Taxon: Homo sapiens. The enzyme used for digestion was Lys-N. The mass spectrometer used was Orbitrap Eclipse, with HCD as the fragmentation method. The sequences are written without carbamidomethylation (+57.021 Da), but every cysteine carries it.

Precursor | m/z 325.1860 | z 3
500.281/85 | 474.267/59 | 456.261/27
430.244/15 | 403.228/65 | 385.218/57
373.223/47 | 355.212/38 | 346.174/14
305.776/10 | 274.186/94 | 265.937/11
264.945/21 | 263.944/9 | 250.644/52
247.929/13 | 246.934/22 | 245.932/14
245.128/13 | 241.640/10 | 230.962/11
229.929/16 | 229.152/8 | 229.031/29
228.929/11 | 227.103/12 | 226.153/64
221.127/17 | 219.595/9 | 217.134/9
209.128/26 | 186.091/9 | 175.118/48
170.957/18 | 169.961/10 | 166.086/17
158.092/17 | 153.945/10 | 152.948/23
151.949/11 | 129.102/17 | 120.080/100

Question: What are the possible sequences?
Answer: KPFTPEVR
Confidence: 99%
Runners-up: none

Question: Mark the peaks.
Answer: 175.118 y1+ +R | 274.186 y2+ +V | 403.228 y3+ +E | 500.281 y4+ +P | 250.644 y4++ | 226.153 b2+ +KP | 373.223 b3+ +F | 474.267 b4+ +T | 158.092 y1-NH3+ | 385.218 y3-H2O+ | 241.640 y4-H2O++ | 209.128 b2-NH3+ | 355.212 b3-H2O+ | 456.261 b4-H2O+ | 217.134 int PF-CO | 227.103 int PE | 245.128 int PF | 346.174 int PFT | 120.080 imm(F)

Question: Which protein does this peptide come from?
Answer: Microtubule-associated protein 1A (MAP1A, P78559), residues 465 to 472.

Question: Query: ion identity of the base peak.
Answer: You are looking at imm(F) at m/z 120.080, which corresponds to the immonium ion of phenylalanine.

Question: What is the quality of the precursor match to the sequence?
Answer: The calculated m/z comes out at 325.1870, for an error of -3.2 ppm.

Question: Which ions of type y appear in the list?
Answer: y1, y2, y3 and y4.